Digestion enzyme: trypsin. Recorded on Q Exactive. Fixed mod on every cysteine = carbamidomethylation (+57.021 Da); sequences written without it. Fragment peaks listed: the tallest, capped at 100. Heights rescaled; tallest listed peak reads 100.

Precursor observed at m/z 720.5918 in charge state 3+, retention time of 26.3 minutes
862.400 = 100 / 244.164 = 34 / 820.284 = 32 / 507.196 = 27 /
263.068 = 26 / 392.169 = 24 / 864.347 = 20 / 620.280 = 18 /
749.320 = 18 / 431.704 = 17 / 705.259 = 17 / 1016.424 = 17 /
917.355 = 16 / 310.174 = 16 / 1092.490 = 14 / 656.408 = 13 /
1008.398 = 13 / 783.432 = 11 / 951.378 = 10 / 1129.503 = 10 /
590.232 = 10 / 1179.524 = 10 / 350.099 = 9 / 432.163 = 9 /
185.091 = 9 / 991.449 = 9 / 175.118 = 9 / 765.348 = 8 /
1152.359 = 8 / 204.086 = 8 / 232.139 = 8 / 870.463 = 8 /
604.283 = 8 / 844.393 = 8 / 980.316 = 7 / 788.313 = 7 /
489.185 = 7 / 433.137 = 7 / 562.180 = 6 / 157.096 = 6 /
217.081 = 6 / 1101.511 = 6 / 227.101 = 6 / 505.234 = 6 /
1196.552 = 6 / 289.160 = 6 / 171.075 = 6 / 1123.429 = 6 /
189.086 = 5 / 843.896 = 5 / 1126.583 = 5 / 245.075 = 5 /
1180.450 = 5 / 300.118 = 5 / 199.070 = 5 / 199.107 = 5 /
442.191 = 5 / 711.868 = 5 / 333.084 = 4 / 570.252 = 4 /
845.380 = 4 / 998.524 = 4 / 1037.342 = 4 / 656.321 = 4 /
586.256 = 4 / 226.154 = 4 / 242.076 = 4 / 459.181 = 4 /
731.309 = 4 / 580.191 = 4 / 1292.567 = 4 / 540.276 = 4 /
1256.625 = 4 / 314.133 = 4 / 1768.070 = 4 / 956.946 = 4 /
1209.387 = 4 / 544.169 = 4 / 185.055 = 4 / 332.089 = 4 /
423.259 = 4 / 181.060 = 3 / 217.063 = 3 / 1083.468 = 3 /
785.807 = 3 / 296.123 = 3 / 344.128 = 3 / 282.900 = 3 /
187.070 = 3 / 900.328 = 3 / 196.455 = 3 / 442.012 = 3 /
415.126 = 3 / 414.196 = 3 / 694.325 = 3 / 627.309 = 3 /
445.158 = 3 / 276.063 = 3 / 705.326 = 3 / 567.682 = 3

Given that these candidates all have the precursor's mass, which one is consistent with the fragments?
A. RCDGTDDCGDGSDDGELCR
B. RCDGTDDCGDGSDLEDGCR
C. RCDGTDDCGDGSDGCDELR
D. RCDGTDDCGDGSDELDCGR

D
Matched b and y ions per candidate: 16 for A, 18 for B, 16 for C and 20 for D.

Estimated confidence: 99%
Peak identities:
y1	175.118
y2	232.139
int. CDG	333.084
b6-H2O^2+	344.128
y3	392.169
b3	432.163
b4	489.185
y4	507.196
b10-H2O^2+	567.682
b5	590.232
y5	620.280
b6	705.259
y6-H2O	731.309
y6	749.320
b7	820.284
y7	864.347
y8	951.378
b8	980.316
y9	1008.398
b9	1037.342
y10	1123.429
b10	1152.359
y11	1180.450
b11	1209.387